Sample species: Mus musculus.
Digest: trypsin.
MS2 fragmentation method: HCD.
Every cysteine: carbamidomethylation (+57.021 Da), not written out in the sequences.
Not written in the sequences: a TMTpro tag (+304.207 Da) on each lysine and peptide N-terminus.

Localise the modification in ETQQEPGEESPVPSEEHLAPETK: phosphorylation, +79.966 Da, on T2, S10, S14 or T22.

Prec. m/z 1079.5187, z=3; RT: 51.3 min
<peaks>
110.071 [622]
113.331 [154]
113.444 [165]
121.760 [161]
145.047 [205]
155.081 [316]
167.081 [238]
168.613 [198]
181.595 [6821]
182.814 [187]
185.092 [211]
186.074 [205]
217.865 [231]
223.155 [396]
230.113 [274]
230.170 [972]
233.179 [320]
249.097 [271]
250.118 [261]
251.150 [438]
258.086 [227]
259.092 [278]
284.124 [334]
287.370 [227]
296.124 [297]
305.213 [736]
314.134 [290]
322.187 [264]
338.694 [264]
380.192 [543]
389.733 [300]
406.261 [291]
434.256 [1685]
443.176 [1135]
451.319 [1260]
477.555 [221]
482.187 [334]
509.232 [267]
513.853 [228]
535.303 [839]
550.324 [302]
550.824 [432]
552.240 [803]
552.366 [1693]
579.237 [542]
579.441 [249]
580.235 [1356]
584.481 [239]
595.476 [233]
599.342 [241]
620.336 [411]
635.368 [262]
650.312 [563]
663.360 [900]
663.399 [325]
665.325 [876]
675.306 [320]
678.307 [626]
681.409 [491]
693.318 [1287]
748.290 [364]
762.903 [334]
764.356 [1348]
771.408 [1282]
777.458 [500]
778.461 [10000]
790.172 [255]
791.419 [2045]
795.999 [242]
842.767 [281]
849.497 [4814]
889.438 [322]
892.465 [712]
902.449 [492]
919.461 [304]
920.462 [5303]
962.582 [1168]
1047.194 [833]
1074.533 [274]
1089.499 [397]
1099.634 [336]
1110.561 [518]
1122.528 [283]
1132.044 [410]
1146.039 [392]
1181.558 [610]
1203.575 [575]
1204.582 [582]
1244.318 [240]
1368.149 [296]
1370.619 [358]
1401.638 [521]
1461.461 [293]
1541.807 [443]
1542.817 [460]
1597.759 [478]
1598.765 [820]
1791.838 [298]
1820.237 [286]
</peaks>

The position is S10, as in ETQQEPGEES(ph)PVPSEEHLAPETK. Supporting ion data: y(11)^2 at 771.408 and y(11) at 1541.807. Fit: S10, not S14. Agreement with b(3) at 663.360, b(4) at 791.419 and b(5) at 920.462 is found for S10 but not for T2. On the basis of y(2) at 552.366, y(4) at 778.461 and y(5) at 849.497, the site that fits is S10, not T22.

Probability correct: 0.99
Annotated peaks: 451.319 = y(1) | 552.366 = y(2) | 681.409 = y(3) | 778.461 = y(4) | 389.733 = y(4)^2 | 849.497 = y(5) | 962.582 = y(6) | 1099.634 = y(7) | 550.324 = y(7)^2 | 1541.807 = y(11) | 771.408 = y(11)^2 | 434.256 = b(1) | 535.303 = b(2) | 663.360 = b(3) | 791.419 = b(4) | 920.462 = b(5) | 1074.533 = b(7) | 1203.575 = b(8) | 663.399 = y(3)-H2O | 902.449 = b(5)-H2O | 1401.638 = b(10)-H3PO4 | 1597.759 = b(12)-H3PO4 | 406.261 = a(1) | 635.368 = a(3) | 892.465 = a(5) | 155.081 = int(PG) | 167.081 = int(PS-H2O) | 185.092 = int(PS) | 223.155 = int(HL-CO) | 230.113 = int(TQ) | 251.150 = int(HL) | 259.092 = int(EE) | 284.124 = int(EPG) | 296.124 = int(PSE-H2O) | 314.134 = int(PSE) | 322.187 = int(HLA) | 380.192 = int(EHL) | 443.176 = int(PSEE) | 509.232 = int(EEHL) | 580.235 = int(PSEEH) | 693.318 = int(PSEEHL) | 110.071 = immonium H | 305.213 = cleaved tag | 1204.582 = b(8) iso1 | 1542.817 = y(11) iso1 | 1598.765 = b(12)-H3PO4 iso1